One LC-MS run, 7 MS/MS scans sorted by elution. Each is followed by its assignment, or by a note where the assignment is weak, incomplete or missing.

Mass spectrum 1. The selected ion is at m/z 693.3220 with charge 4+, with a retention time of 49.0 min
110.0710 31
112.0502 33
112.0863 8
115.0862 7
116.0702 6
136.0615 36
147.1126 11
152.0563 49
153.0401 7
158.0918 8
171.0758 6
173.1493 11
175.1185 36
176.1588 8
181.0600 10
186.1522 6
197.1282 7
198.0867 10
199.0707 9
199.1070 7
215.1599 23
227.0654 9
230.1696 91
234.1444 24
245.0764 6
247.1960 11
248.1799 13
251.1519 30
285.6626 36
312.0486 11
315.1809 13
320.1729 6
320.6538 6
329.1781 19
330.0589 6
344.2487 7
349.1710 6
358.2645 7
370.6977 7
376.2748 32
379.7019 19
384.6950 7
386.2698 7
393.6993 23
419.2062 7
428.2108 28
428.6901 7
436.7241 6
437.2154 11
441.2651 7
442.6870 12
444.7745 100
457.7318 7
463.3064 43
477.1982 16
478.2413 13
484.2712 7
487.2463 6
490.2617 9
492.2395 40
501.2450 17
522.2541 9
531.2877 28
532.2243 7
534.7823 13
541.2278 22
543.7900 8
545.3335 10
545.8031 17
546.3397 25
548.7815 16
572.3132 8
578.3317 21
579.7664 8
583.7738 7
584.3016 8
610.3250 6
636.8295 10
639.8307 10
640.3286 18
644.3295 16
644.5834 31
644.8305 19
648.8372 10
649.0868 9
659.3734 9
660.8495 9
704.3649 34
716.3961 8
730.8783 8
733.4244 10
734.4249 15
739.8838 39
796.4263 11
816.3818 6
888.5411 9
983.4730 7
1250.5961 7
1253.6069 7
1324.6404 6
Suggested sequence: (+229.16)-RDS(+79.97)SES(+79.97)QLASTESDK(+229.16)PTTGR (strong); or (+229.16)-RDSS(+79.97)ES(+79.97)QLASTESDK(+229.16)PTTGR (very weak)
The fragments leave the site open.
Monoisotopic mass: 2769.2625 Da; Bond coverage: 12 of 19; Neutral mass: 2769.259 Da
Fragment assignments for the first candidate: 175.1185 -> y_1 | 531.2877 -> y_5 | 888.5411 -> y_6 | 444.7745 -> y_6++ | 545.8031 -> y_8++ | 610.3250 -> y_9++ | 660.8495 -> y_10++ | 704.3649 -> y_11++ | 739.8838 -> y_12++ | 796.4263 -> y_13++ | 386.2698 -> b_1 | 251.1519 -> b_2++ | 442.6870 -> b_5++ | 158.0918 -> y_1-NH3 | 730.8783 -> y_12-H2O++ | 484.2712 -> b_2-NH3 | 285.6626 -> b_3-H3PO4++ | 329.1781 -> b_4-H3PO4++ | 393.6993 -> b_5-H3PO4++ | 477.1982 -> b_6-H3PO4++ | 541.2278 -> b_7-H3PO4++ | 112.0863 -> immonium R-NH3 | 230.1696 -> tag ion

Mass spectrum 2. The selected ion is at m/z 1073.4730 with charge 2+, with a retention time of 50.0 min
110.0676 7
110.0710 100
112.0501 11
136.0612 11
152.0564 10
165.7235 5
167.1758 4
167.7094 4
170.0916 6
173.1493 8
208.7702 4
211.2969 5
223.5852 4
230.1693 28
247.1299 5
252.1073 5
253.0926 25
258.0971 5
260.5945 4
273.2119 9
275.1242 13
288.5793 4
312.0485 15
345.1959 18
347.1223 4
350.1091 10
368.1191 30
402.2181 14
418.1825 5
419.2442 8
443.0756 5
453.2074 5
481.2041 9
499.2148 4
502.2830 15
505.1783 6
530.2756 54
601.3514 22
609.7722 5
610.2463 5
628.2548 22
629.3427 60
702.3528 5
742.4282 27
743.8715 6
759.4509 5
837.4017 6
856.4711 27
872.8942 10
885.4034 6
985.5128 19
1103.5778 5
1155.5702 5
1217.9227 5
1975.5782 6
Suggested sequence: (+229.16)-DGQVINETS(+79.97)QHHDDLE (moderate); or (+229.16)-DGQVINET(+79.97)SQHHDDLE (very weak)
The fragments leave the site open.
Neutral mass: 2144.931 Da
Fragment assignments for the first candidate: 628.2548 -> y_5 | 345.1959 -> b_1 | 402.2181 -> b_2 | 530.2756 -> b_3 | 629.3427 -> b_4 | 742.4282 -> b_5 | 856.4711 -> b_6 | 985.5128 -> b_7 | 610.2463 -> y_5-H2O | 502.2830 -> a_3 | 601.3514 -> a_4 | 247.1299 -> int(HH-CO) | 253.0926 -> int(HD) | 275.1242 -> int(HH) | 368.1191 -> int(HDD) | 481.2041 -> int(HDDL) | 505.1783 -> int(HHDD) | 110.0710 -> immonium H | 230.1693 -> tag ion

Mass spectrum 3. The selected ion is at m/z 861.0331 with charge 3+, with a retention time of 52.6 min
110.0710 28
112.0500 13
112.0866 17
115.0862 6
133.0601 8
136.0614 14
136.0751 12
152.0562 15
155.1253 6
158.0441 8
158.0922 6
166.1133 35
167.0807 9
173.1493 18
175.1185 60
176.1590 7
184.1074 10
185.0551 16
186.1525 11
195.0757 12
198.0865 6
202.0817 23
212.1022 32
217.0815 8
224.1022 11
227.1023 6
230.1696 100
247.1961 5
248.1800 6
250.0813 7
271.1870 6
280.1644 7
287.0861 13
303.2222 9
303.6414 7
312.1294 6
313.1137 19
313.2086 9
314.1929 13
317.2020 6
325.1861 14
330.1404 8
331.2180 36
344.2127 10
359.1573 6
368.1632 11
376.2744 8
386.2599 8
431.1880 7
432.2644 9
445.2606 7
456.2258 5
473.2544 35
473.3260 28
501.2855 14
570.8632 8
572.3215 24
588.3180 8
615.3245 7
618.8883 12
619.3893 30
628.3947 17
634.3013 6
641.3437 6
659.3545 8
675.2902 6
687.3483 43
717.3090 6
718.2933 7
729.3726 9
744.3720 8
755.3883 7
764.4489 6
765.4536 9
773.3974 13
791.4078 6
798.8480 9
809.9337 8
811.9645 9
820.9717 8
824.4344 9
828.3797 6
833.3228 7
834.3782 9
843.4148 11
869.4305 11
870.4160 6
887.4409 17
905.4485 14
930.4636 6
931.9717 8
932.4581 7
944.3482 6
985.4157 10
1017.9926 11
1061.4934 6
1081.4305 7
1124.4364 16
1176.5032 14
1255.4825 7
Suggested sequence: (+229.16)-TTS(+79.97)SANNPNLMYQDEC(+57.02)DRR (weak); or (+229.16)-TTSS(+79.97)ANNPNLMYQDEC(+57.02)DRR (very weak)
The fragments leave the site open.
Neutral mass: 2580.077 Da
Fragment assignments for the first candidate: 175.1185 -> y_1 | 166.1133 -> y_2++ | 303.6414 -> y_4++ | 368.1632 -> y_5++ | 798.8480 -> y_12++ | 331.2180 -> b_1 | 432.2644 -> b_2 | 985.4157 -> b_7 | 158.0922 -> y_1-NH3 | 313.2086 -> y_2-H2O | 314.1929 -> y_2-NH3 | 717.3090 -> y_5-H2O | 718.2933 -> y_5-NH3 | 359.1573 -> y_5-H2O++ | 833.3228 -> y_6-NH3 | 1124.4364 -> y_8-NH3 | 1255.4825 -> y_9-NH3 | 501.2855 -> b_3-H3PO4 | 588.3180 -> b_4-H3PO4 | 659.3545 -> b_5-H3PO4 | 773.3974 -> b_6-H3PO4 | 887.4409 -> b_7-H3PO4 | 303.2222 -> a_1 | 828.3797 -> p-H3PO4+++ | 325.1861 -> int(PNL) | 456.2258 -> int(PNLM) | 112.0866 -> immonium R-NH3 | 136.0751 -> immonium Y | 230.1696 -> tag ion

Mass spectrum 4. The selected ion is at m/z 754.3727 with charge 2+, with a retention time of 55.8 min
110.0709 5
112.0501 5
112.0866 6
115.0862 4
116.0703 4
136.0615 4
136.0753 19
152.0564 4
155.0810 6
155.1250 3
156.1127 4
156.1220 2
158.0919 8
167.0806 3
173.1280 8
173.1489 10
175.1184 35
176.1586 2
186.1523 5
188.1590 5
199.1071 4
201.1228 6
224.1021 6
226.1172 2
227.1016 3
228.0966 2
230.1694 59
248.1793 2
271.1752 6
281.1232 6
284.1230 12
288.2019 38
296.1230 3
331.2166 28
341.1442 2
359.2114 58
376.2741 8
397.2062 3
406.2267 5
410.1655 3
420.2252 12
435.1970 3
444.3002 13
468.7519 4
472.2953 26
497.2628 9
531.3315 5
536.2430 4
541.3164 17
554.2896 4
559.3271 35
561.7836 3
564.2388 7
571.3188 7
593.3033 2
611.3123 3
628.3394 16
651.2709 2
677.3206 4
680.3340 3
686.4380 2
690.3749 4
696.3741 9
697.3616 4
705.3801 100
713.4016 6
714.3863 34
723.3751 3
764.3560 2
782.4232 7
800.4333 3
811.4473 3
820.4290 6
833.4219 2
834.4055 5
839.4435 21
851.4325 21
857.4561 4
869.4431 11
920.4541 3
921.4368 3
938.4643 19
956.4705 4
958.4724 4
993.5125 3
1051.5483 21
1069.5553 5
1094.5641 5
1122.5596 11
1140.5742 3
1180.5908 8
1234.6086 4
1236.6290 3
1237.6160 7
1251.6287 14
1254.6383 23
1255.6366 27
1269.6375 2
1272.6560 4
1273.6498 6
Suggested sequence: (+229.16)-EISPGS(+79.97)GPGEIR (very strong)
Monoisotopic mass: 1506.7282 Da; Bond coverage: 8 of 11; Neutral mass: 1506.731 Da
Fragment assignments: 175.1184 -> y_1 | 288.2019 -> y_2 | 571.3188 -> y_5 | 628.3394 -> y_6 | 359.2114 -> b_1 | 472.2953 -> b_2 | 559.3271 -> b_3 | 713.4016 -> b_5 | 158.0919 -> y_1-NH3 | 271.1752 -> y_2-NH3 | 554.2896 -> y_5-NH3 | 611.3123 -> y_6-NH3 | 697.3616 -> y_7-H3PO4 | 851.4325 -> y_9-H3PO4 | 938.4643 -> y_10-H3PO4 | 1051.5483 -> y_11-H3PO4 | 541.3164 -> b_3-H2O | 782.4232 -> b_6-H3PO4 | 839.4435 -> b_7-H3PO4 | 993.5125 -> b_9-H3PO4 | 1122.5596 -> b_10-H3PO4 | 331.2166 -> a_1 | 444.3002 -> a_2 | 531.3315 -> a_3 | 705.3801 -> p-H3PO4++ | 155.0810 -> int(PG) | 173.1280 -> int(IS-CO) | 201.1228 -> int(IS) | 284.1230 -> int(PGE) | 341.1442 -> int(GPGE) | 397.2062 -> int(PGEI) | 112.0866 -> immonium R-NH3 | 230.1694 -> tag ion

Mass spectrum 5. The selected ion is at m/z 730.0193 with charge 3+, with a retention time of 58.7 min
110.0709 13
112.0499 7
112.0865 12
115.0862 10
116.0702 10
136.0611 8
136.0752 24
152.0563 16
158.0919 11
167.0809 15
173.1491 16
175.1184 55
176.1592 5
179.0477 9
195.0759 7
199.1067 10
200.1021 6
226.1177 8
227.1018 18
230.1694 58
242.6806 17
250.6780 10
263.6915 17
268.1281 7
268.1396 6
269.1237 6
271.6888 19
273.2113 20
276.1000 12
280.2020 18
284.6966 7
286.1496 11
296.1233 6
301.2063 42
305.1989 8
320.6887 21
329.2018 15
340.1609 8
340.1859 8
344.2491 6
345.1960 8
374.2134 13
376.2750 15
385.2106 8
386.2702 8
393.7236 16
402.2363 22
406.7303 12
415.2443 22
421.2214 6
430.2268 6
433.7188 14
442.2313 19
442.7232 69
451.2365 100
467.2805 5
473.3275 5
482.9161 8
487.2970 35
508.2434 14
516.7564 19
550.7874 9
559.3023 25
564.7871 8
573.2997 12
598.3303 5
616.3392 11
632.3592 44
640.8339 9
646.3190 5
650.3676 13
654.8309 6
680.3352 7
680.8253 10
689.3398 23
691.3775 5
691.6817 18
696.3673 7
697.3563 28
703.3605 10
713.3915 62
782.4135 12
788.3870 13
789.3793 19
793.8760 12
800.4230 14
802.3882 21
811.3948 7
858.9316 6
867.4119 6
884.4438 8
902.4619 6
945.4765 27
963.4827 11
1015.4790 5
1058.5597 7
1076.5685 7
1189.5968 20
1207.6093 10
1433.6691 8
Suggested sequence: (+229.16)-RRDEDMLYS(+79.97)PELAQR (very strong)
Monoisotopic mass: 2187.0347 Da; Bond coverage: 13 of 14; Neutral mass: 2187.036 Da
Fragment assignments: 175.1184 -> y_1 | 374.2134 -> y_3 | 487.2970 -> y_4 | 616.3392 -> y_5 | 713.3915 -> y_6 | 386.2702 -> b_1 | 271.6888 -> b_2++ | 329.2018 -> b_3++ | 393.7236 -> b_4++ | 451.2365 -> b_5++ | 516.7564 -> b_6++ | 573.2997 -> b_7++ | 654.8309 -> b_8++ | 158.0919 -> y_1-NH3 | 286.1496 -> y_2-NH3 | 598.3303 -> y_5-H2O | 696.3673 -> y_6-NH3 | 782.4135 -> y_7-H3PO4 | 945.4765 -> y_8-H3PO4 | 1058.5597 -> y_9-H3PO4 | 1189.5968 -> y_10-H3PO4 | 1433.6691 -> y_12-H3PO4 | 320.6887 -> b_3-NH3++ | 385.2106 -> b_4-NH3++ | 884.4438 -> b_5-NH3 | 442.2313 -> b_5-H2O++ | 442.7232 -> b_5-NH3++ | 1015.4790 -> b_6-NH3 | 508.2434 -> b_6-NH3++ | 564.7871 -> b_7-NH3++ | 646.3190 -> b_8-NH3++ | 689.3398 -> b_9-H3PO4++ | 802.3882 -> b_11-H3PO4++ | 858.9316 -> b_12-H3PO4++ | 697.3563 -> p-H3PO4+++ | 199.1067 -> int(PE-CO) | 200.1021 -> int(AQ) | 227.1018 -> int(PE) | 340.1859 -> int(PEL) | 112.0865 -> immonium R-NH3 | 136.0752 -> immonium Y | 230.1694 -> tag ion

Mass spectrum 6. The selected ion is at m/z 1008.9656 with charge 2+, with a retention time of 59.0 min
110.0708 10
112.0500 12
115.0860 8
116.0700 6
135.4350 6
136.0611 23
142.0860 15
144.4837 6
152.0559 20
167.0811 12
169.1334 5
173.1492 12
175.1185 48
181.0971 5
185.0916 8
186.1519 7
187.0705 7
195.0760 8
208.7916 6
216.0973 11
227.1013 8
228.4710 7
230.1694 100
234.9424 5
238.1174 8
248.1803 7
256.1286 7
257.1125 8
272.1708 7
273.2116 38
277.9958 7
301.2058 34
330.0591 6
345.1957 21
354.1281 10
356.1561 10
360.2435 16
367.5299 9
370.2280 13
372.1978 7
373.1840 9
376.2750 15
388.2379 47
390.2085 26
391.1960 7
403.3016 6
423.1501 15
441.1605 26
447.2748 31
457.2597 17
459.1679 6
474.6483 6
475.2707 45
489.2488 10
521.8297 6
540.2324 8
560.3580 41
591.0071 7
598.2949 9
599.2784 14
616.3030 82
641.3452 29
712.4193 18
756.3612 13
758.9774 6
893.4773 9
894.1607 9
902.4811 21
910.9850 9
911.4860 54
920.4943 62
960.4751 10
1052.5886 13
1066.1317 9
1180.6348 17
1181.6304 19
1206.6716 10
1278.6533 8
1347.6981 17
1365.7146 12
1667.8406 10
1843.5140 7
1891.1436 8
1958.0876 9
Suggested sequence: (+229.16)-ASSPS(+79.97)PLTIGT(+79.97)PESQR (strong); or (+229.16)-ASSPS(+79.97)PLT(+79.97)IGTPESQR (very weak)
The fragments leave the site open.
Monoisotopic mass: 2015.9169 Da; Bond coverage: 6 of 15; Neutral mass: 2015.917 Da
Fragment assignments for the first candidate: 175.1185 -> y_1 | 390.2085 -> y_3 | 616.3030 -> y_5 | 301.2058 -> b_1 | 388.2379 -> b_2 | 475.2707 -> b_3 | 372.1978 -> y_3-H2O | 373.1840 -> y_3-NH3 | 598.2949 -> y_5-H2O | 599.2784 -> y_5-NH3 | 756.3612 -> y_7-H3PO4 | 1180.6348 -> y_11-H3PO4 | 370.2280 -> b_2-H2O | 457.2597 -> b_3-H2O | 641.3452 -> b_5-H3PO4 | 273.2116 -> a_1 | 360.2435 -> a_2 | 447.2748 -> a_3 | 230.1694 -> tag ion | 1181.6304 -> y_11-H3PO4 isotope

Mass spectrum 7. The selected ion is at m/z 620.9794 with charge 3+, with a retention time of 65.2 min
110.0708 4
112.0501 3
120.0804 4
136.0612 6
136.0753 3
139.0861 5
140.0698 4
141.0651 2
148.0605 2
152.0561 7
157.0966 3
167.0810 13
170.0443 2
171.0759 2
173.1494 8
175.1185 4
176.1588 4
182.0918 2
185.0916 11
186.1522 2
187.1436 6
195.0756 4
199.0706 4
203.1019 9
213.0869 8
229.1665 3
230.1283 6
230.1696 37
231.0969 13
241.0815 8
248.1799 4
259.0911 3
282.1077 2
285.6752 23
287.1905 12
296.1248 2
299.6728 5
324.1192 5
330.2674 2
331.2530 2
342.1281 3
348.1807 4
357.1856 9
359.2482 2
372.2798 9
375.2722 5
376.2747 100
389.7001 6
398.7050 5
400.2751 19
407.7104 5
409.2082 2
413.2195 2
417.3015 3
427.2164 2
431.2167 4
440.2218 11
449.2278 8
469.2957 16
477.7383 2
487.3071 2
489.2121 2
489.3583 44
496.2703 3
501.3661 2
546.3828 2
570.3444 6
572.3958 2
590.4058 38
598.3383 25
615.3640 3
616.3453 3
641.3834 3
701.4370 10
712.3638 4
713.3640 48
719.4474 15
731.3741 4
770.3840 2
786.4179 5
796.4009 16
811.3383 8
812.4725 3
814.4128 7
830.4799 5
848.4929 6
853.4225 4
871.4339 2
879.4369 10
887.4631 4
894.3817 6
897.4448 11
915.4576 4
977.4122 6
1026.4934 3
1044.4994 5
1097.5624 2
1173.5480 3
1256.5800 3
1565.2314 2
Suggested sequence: (+229.16)-GLS(+79.97)EDTTEETLK(+229.16) (very strong)
Monoisotopic mass: 1859.9171 Da; Bond coverage: 8 of 11; Neutral mass: 1859.916 Da
Fragment assignments: 376.2747 -> y_1 | 489.3583 -> y_2 | 590.4058 -> y_3 | 719.4474 -> y_4 | 848.4929 -> y_5 | 287.1905 -> b_1 | 400.2751 -> b_2 | 811.3383 -> b_5 | 359.2482 -> y_1-NH3 | 572.3958 -> y_3-H2O | 701.4370 -> y_4-H2O | 830.4799 -> y_5-H2O | 469.2957 -> b_3-H3PO4 | 598.3383 -> b_4-H3PO4 | 713.3640 -> b_5-H3PO4 | 814.4128 -> b_6-H3PO4 | 894.3817 -> b_6-H2O | 915.4576 -> b_7-H3PO4 | 1044.4994 -> b_8-H3PO4 | 1173.5480 -> b_9-H3PO4 | 372.2798 -> a_2 | 185.0916 -> int(TT-H2O) | 203.1019 -> int(TT) | 213.0869 -> int(TE-H2O) | 231.0969 -> int(TE) | 241.0815 -> int(EE-H2O) | 259.0911 -> int(EE) | 230.1696 -> tag ion

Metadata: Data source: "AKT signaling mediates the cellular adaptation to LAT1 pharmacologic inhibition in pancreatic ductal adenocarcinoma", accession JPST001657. The sample derives from Homo sapiens. Proteins were digested with trypsin. Data acquired on Q Exactive.